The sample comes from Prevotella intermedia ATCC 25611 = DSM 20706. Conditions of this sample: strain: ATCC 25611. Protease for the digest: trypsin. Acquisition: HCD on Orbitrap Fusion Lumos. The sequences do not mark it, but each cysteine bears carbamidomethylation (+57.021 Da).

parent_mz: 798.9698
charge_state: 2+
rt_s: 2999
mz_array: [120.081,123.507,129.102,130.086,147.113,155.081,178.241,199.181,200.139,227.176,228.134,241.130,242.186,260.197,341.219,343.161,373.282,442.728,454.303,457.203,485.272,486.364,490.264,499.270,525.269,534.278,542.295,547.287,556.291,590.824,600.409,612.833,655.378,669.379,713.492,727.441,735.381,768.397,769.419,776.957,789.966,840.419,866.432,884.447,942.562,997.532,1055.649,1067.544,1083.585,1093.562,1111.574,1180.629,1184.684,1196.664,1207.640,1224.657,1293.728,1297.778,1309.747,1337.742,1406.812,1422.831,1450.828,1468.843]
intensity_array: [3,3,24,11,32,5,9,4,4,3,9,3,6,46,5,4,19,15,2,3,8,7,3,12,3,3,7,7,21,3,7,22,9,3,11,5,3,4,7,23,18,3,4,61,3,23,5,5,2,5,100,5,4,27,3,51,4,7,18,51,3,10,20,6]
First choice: [+42.0106]-TRLEINDINILLK, 0.45
Measured neutral mass: 1595.925 Da
Peak annotations:
  129.102 y1-H2O
  130.086 y1-NH3
  147.113 y1
  199.181 internal IL-CO
  200.139 internal IN-CO
  227.176 internal IL
  228.134 internal IN
  242.186 y2-H2O
  260.197 y2
  341.219 internal INI
  343.161 internal IND
  373.282 y3
  442.728 b7^2
  454.303 internal INIL
  457.203 internal NDIN
  486.364 y4
  490.264 b8-H2O^2
  499.270 b8^2
  525.269 b4-NH3
  542.295 b4
  547.287 b9-H2O^2
  556.291 b9^2
  600.409 y5
  612.833 b10^2
  655.378 b5
  669.379 b11^2
  713.492 y6
  727.441 y12^2
  769.419 b6
  789.966 prec-H2O^2
  866.432 b7-H2O
  884.447 b7
  942.562 y8
  997.532 b8
  1055.649 y9
  1083.585 a9
  1093.562 b9-H2O
  1111.574 b9
  1184.684 y10
  1196.664 a10
  1207.640 b10-NH3
  1224.657 b10
  1297.778 y11
  1309.747 a11
  1337.742 b11
  1422.831 a12
  1450.828 b12